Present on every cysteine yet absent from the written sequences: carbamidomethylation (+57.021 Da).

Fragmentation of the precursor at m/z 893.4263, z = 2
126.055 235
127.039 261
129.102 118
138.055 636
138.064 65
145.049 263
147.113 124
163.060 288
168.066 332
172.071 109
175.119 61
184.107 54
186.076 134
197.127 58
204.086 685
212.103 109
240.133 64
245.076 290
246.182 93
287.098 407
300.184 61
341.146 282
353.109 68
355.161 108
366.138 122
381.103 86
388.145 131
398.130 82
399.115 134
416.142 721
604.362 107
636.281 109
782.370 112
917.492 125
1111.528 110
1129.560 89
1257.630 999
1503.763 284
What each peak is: y1-H2O at 129.10, y1 at 147.11, b2 at 172.07, y2 at 246.18, b3 at 287.10, int. PNE at 341.15, a4 at 388.15, b4-H2O at 398.13, b4-NH3 at 399.12, b4 at 416.14, y5 at 604.36, y8 at 917.49, y11 at 1257.63
Proposed peptide: GNDEIPNEPTDKTEVK (confidence 99%)
Mods: none | Calculated monoisotopic mass: 1784.8428 Da | Intensity explained: 42% | Bond coverage: 8 of 15 | Source protein: Titin isoform X1 (ttn.1, A0AC58GHJ4) | Protein's organism: Danio rerio | Measured neutral mass: 1784.838 Da | Stretches of unproven order: G1-N2, P6-E8, P9-D11, K12-E14

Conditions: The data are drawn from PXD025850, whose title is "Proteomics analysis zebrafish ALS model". The sample was prepared from Danio rerio. Proteomics of 6 day old zebrafish larvae comparing a stable C9orf72 knockdown line (C9-miR, synthetic miRNA) with wild-type siblings. The study asks how reduced C9orf72 function alters the larval proteome in an ALS/FTD model. Conditions of this sample: material: whole larvae; time: 6 days post fertilization. Proteins were subjected to digestion with trypsin. The instrument in this experiment was Q Exactive.